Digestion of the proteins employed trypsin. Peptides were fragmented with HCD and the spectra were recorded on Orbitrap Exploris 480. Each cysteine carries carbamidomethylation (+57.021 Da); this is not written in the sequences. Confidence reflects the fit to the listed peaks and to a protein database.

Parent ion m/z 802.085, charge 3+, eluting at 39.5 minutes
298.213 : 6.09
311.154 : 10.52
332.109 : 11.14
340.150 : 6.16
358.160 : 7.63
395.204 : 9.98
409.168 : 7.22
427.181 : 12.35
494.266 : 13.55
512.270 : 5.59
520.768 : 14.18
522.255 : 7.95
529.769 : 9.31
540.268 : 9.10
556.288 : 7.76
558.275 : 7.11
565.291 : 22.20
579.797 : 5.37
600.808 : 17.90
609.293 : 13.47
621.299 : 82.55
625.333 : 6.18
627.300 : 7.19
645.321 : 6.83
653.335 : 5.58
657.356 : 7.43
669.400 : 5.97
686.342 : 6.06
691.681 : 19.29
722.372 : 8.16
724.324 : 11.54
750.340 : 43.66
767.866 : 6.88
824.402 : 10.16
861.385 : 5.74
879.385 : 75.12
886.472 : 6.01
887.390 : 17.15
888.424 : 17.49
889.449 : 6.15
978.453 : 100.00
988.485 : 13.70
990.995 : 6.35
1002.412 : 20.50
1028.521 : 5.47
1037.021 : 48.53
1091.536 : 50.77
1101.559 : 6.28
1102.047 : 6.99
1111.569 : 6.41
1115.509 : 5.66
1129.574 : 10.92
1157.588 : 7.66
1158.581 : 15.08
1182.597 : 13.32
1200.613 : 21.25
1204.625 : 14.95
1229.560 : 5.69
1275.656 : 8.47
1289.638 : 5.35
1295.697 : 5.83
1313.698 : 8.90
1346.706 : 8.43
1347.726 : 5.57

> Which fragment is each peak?
internal ALI (298.213) | y_5++ (311.154) | b_3-H2O (340.150) | b_3 (358.160) | y_3 (395.204) | b_4-H2O (427.181) | b_5-H2O (540.268) | b_5 (558.275) | y_5 (621.299) | b_6-H2O (627.300) | y_6 (750.340) | y_7-H2O (861.385) | y_7 (879.385) | y_8 (978.453) | y_9 (1091.536) | b_11-H2O (1111.569) | b_11 (1129.574) | b_12-H2O (1182.597) | b_12 (1200.613) | y_10 (1204.625) | y_11 (1275.656) | b_13-H2O (1295.697) | b_13 (1313.698) | y_12 (1346.706)

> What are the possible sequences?
ELDSLSIQTAAALIVEEPEYGR
Posterior probability: 0.90
Runners-up: none

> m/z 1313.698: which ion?
The signal at m/z 1313.698 corresponds to b_13, namely the first 13 residues (ELDSLSIQTAAAL), charge 1+.